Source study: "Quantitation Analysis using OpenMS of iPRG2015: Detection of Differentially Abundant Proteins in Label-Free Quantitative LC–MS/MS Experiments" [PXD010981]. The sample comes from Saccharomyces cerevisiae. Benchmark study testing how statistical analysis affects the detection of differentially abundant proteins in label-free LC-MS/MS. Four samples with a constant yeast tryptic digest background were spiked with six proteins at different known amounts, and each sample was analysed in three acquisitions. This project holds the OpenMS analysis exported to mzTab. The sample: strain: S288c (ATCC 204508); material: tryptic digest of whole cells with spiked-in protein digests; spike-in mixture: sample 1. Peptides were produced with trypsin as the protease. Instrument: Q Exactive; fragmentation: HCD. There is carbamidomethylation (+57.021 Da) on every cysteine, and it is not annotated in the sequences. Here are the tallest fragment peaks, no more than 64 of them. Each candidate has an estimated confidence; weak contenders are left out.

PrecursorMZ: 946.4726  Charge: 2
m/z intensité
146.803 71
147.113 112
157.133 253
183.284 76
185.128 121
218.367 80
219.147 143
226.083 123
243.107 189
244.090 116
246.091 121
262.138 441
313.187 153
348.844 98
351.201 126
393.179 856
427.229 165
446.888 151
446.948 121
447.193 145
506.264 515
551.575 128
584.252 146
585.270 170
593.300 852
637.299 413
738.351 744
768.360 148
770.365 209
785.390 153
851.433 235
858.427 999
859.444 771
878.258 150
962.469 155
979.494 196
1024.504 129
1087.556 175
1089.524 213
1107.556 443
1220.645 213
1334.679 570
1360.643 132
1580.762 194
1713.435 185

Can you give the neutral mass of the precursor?
1890.931 Da, found by subtracting 1.00728 from the m/z and multiplying the difference by 2.

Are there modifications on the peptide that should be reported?
No, none.

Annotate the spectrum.
147.113	y_1 +K
262.138	y_2 +D
393.179	y_3 +M
506.264	y_4 +I
637.299	y_5 +M
738.351	y_6 +T
851.433	y_7 +I
979.494	y_8 +Q
1107.556	y_9 +Q
1220.645	y_10 +L
1334.679	y_11 +N
185.128	b_2 +AL
313.187	b_3 +Q
427.229	b_4 +N
785.390	b_7 +MNL
962.469	y_8-NH3
157.133	a_2
243.107	int QN
246.091	int NM

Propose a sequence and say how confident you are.
ALQNMNLQQITMIMDK - 0.99

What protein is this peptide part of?
Vacuolar protein-sorting-associated protein 46 (DID2, P69771), residues 106 to 121.